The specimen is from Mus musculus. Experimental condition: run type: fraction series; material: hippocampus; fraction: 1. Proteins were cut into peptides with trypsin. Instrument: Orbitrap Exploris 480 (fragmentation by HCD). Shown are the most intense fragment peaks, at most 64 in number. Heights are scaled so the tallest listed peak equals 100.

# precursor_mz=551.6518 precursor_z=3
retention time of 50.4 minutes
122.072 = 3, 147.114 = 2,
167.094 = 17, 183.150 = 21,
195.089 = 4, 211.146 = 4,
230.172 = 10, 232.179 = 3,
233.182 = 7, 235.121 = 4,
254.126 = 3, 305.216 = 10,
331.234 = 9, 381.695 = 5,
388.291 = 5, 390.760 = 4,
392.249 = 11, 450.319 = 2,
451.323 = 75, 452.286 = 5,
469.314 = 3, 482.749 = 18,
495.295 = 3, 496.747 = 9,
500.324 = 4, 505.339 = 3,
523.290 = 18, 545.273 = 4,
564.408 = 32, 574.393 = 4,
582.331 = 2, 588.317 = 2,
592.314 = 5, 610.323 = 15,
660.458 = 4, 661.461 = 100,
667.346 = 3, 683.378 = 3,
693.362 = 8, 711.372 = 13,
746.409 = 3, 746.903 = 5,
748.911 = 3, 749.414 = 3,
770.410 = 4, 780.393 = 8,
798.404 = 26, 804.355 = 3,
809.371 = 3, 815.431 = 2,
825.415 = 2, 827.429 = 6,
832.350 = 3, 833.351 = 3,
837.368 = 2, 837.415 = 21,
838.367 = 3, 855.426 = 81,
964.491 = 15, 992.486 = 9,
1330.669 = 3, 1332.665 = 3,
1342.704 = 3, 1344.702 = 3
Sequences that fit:
- (tmtpro)-SMSTSGHPIK(tmtpro) (confidence 99%)
Modifications: a TMTpro tag on the N-terminus and a TMTpro tag on K10; Molecular formula: C59[13C]14H123N15[15N]4O21S; Theoretical neutral mass: 1651.9213 Da; Precursor mass error: +7.4 ppm; Cleavages seen: 9 of 9; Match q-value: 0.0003; Source protein: Serine/threonine-protein kinase MARK1 (Mark1, Q8VHJ5); Residues: 554-563; Species: Mus musculus; Order not shown by the fragments: none
Fragment matches:
GH-CO internal	167.094
PI-CO internal	183.150
GH internal	195.089
PI internal	211.146
HP internal	235.121
whole tag	305.216
y3++	331.234
b1	392.249
y1	451.323
a2	495.295
b7++	496.747
b2	523.290
b8++	545.273
y2	564.408
a3	582.331
b3-H2O	592.314
b3	610.323
y3	661.461
a4	683.378
b4-H2O	693.362
b4	711.372
a5	770.410
b5-H2O	780.393
b5	798.404
a6	827.429
b6-H2O	837.415
b6	855.426
a7	964.491
b7	992.486